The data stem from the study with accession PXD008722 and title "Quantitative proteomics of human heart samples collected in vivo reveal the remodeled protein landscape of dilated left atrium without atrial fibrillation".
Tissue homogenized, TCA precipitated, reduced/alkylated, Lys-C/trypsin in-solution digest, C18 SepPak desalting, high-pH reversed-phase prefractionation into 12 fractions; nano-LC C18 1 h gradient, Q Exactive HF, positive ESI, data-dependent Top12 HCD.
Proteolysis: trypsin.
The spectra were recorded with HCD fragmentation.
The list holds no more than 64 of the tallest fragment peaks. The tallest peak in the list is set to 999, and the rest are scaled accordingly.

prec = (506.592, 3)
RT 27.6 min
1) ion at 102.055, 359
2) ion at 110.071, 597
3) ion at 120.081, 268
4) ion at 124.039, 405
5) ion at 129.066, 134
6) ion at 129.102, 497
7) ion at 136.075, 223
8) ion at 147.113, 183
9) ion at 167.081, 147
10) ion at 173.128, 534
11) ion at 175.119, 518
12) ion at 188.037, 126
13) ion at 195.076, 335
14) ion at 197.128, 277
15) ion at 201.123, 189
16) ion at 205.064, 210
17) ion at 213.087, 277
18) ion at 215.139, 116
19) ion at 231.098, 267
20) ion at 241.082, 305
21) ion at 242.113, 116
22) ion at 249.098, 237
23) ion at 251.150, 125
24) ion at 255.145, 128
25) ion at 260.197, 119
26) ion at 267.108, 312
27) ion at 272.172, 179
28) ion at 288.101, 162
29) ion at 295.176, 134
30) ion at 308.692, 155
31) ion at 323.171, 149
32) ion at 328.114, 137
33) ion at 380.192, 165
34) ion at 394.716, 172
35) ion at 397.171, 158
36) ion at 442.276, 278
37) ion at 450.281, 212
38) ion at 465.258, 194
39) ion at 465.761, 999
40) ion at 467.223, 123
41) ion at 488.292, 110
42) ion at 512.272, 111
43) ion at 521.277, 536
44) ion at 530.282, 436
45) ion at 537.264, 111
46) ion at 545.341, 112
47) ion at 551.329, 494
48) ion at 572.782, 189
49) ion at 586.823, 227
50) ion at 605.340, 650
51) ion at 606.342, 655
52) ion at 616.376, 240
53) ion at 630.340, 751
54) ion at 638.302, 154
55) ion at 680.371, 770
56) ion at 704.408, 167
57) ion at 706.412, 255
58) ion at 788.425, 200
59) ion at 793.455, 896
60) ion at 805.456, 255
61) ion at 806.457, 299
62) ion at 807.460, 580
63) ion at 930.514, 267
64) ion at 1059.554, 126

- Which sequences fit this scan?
  EESLEHLETFKR
Chance of being right: 0.99
Runners-up: none in contention

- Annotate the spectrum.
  [(102.06, "a1"), (110.07, "Imm-H"), (120.08, "Imm-F"), (173.13, "int SL-28"), (175.12, "y1"), (201.12, "int SL"), (231.10, "a2"), (241.08, "b2-18"), (249.10, "int EH-18"), (251.15, "int HL"), (267.11, "int EH"), (328.11, "b3-18"), (380.19, "int LEH"), (450.28, "y3"), (465.76, "y7^2+"), (467.22, "int SLEH"), (521.28, "y8-18^2+"), (530.28, "y8^2+"), (551.33, "y4"), (586.82, "y9^2+"), (630.34, "y10^2+"), (680.37, "y5"), (793.46, "y6"), (930.51, "y7"), (1059.55, "y8")]